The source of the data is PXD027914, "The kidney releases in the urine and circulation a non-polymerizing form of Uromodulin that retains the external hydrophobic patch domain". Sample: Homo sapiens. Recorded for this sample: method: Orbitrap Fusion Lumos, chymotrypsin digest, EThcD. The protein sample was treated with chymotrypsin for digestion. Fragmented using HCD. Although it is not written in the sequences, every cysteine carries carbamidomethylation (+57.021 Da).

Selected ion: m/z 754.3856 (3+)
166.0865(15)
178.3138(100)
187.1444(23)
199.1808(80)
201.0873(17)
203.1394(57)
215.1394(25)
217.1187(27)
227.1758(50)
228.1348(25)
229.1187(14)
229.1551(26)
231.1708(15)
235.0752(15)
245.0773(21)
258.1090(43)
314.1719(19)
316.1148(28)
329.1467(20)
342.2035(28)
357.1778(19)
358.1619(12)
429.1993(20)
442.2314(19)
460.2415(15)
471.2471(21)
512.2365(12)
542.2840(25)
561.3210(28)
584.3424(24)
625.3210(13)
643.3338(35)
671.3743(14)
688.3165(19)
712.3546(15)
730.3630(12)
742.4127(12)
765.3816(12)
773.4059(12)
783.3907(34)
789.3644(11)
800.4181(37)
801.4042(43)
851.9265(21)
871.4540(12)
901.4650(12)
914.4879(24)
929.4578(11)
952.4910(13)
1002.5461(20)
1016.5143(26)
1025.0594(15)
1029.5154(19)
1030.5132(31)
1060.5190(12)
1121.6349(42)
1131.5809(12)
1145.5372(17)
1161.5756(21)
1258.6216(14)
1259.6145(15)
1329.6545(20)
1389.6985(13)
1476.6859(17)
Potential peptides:
* LLDEATSALDTESEKVVQEAL - 0.99
Chemical formula: C96H161N23O39
Calculated monoisotopic mass: 2260.1322 Da
Matched intensity: 56%
Cleavages seen: 14 of 20
Precursor neutral mass: 2260.135 Da
Residues the ladder does not order: S13-V16, Q18-E19, A20-L21
Labelled peaks: 199.1808 a2+ | 201.0873 internal-EA | 203.1394 y2+ | 227.1758 b2+ | 228.1348 internal-VQ | 229.1187 internal-LD | 245.0773 internal-DE | 258.1090 internal-QE | 314.1719 y3-H2O+ | 316.1148 internal-DEA | 329.1467 internal-QEA | 342.2035 b3+ | 357.1778 internal-VQE | 358.1619 internal-LDE | 429.1993 internal-LDEA | 442.2314 y4-H2O+ | 460.2415 y4+ | 471.2471 b4+ | 542.2840 b5+ | 625.3210 b6-H2O+ | 643.3338 b6+ | 712.3546 b7-H2O+ | 730.3630 b7+ | 773.4059 a8+ | 783.3907 b8-H2O+ | 801.4042 b8+ | 851.9265 b16++ | 901.4650 b17++ | 914.4879 b9+ | 1002.5461 y9+ | 1029.5154 b10+ | 1131.5809 y10+ | 1259.6145 b12+ | 1329.6545 y12-H2O+